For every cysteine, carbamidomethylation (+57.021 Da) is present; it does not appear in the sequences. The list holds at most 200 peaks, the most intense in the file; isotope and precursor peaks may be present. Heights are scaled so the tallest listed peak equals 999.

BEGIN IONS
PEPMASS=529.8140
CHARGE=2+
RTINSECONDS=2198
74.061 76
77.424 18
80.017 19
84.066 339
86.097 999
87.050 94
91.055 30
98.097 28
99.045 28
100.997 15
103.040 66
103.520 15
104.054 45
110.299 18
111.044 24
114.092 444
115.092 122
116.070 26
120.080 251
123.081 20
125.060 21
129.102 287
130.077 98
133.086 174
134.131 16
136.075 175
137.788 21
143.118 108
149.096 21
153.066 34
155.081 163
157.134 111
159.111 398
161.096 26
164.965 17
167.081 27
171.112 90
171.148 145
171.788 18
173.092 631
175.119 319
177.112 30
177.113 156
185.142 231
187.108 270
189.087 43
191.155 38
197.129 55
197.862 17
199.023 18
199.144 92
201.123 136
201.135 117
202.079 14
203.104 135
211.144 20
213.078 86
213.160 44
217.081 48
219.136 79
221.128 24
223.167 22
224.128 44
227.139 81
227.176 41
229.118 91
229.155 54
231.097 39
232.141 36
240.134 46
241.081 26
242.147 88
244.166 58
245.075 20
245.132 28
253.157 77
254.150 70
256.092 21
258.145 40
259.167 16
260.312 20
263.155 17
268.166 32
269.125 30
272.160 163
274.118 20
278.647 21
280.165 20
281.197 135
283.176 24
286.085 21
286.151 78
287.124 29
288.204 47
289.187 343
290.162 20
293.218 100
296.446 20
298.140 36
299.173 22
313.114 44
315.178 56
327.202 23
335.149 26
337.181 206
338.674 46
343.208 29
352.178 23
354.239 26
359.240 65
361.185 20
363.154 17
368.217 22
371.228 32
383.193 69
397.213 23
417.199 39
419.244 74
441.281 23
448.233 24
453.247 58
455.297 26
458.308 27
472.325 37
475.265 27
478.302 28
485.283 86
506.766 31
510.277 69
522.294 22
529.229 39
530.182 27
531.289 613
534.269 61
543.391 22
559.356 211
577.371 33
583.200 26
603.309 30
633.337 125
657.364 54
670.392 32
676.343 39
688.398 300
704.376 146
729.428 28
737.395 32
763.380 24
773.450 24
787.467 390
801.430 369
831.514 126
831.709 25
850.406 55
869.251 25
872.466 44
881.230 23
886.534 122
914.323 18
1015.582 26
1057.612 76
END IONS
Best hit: TAVVESLALR (99%)
Error: +0.3 ppm; Cleavages seen: 8 of 9; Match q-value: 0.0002; Protein: UVR domain-containing protein (LOC112289828, A0A2K1JQ70); Protein positions: 428-437; Measured neutral mass: 1057.613 Da; Order not shown by the fragments: T1-A2
Peak identities:
| m/z | ion |
|---|---|
| 86.097 | Imm-L/I |
| 173.092 | b2 |
| 787.467 | y7 |
| 175.119 | y1 |
| 688.398 | y6 |
| 559.356 | y5 |
| 155.081 | b2-H2O |
| 272.160 | b3 |
| 886.534 | y8 |
| 74.061 | a1 |
| 254.150 | b3-H2O |
| 359.240 | y3 |
| 244.166 | a3 |
| 288.204 | y2 |
| 472.325 | y4 |
| 670.392 | y6-H2O |
| 371.228 | b4 |
| 455.297 | y4-NH3 |
Further peaks fit a co-eluting peptide: SVAPAVDMLR (2+), giving b2 187.108, b3 258.145, y3 419.244, y4 534.269, y5 633.337, y6 704.376, y7 801.430, y8 872.466

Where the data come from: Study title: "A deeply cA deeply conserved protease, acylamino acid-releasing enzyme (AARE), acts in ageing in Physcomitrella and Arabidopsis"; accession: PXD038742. Proteins were digested with trypsin. Spectrometer: Q Exactive.